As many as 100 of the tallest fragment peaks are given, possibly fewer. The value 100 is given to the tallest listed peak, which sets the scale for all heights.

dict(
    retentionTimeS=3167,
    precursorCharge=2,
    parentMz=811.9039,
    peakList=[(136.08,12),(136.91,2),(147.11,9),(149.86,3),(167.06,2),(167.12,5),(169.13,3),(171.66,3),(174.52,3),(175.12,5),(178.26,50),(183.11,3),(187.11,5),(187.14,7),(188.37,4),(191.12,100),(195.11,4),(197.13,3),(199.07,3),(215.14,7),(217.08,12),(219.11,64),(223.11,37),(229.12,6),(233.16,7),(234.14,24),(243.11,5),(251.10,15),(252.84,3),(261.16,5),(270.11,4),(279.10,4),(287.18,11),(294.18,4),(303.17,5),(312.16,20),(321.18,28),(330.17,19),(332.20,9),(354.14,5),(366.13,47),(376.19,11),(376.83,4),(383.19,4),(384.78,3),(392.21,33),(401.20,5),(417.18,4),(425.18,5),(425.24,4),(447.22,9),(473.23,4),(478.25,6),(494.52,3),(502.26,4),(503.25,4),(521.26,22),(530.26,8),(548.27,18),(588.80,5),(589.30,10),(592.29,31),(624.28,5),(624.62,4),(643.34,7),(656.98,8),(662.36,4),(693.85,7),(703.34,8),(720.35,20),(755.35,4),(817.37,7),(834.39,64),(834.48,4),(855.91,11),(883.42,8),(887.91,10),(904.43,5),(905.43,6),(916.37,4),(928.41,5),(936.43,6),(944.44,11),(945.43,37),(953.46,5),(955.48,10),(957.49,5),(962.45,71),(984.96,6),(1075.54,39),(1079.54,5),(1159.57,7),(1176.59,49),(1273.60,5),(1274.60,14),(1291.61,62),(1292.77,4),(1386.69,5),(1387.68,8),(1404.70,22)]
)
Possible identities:
1. AFLDTLQNQAEASSK [very high]
Precursor error: -0.9 ppm
Matched intensity: 68%
Bond coverage: 13 of 14
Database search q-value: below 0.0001
Source protein: Heat shock protein 75 kDa, mitochondrial (TRAP1, A0A096NLD3)
Position in protein: 182-196
Fragment assignments: y1 = 147.11, int. TL-CO = 187.14, a2 = 191.12, int. TL-H2O = 197.13, int. DT-H2O = 199.07, int. TL = 215.14, int. DT = 217.08, b2 = 219.11, int. LD = 229.12, int. FL-CO = 233.16, y2 = 234.14, int. QN = 243.11, int. FL = 261.16, y3-H2O = 303.17, int. LDT-H2O = 312.16, y3 = 321.18, int. LDT = 330.17, b3 = 332.20, int. FLD = 376.19, y4 = 392.21, b4 = 447.22, y5-H2O = 503.25, y5 = 521.26, b5-H2O = 530.26, b5 = 548.27, y6 = 592.29, b6-H2O = 643.34, y13-H2O²⁺ = 693.85, y7 = 720.35, y8-NH3 = 817.37, y8 = 834.39, y9-H2O = 944.44, y9-NH3 = 945.43, y9 = 962.45, y10 = 1075.54, y11 = 1176.59, y12-H2O = 1273.60, y12-NH3 = 1274.60, y12 = 1291.61, y13-H2O = 1386.69, y13-NH3 = 1387.68, y13 = 1404.70

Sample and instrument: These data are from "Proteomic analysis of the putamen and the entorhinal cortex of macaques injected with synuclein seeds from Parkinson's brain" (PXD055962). Sample details: organism: Papio (baboon). The digestion used trypsin. Instrument: Orbitrap Fusion Lumos; fragmentation: HCD.